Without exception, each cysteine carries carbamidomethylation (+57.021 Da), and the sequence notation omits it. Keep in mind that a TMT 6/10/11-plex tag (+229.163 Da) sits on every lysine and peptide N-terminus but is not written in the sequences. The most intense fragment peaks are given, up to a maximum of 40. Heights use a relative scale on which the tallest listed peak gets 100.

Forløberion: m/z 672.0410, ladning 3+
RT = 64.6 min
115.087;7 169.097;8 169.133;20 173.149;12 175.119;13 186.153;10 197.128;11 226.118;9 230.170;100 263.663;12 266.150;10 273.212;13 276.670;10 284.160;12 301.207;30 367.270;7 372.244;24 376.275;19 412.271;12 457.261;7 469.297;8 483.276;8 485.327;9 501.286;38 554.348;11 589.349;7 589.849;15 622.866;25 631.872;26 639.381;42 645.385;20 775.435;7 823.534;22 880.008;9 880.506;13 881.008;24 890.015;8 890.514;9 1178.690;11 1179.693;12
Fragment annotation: {"y(1)": 376.275, "y(2)^2": 367.270, "b(1)": 301.207, "b(2)": 372.244, "b(3)": 485.327, "b(4)-H3PO4": 554.348, "a(1)": 273.212, "prec-H3PO4^3": 639.381, "whole tag": 230.170}
Candidates:
1. AALS(+79.97)EEELEKK (high)
Modifications: phosphorylation on S4
Calculated mass: 2013.1004 Da
Error: +0.4 ppm
Matched intensity: 38%
Cleavages seen: 5 of 10
Species: Homo sapiens
Stretches of unproven order: S4-E9

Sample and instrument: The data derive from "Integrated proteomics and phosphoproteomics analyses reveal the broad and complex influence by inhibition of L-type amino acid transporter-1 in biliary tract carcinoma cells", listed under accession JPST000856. Species of origin: Homo sapiens. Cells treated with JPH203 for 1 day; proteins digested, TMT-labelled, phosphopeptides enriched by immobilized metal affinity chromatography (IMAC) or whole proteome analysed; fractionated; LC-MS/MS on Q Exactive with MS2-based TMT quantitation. Sample details: strain: HuCCT1; material: biliary tract cancer cells; extract: IMAC phosphopeptide enrichment. Cleaved with trypsin. Which instrument? Q Exactive.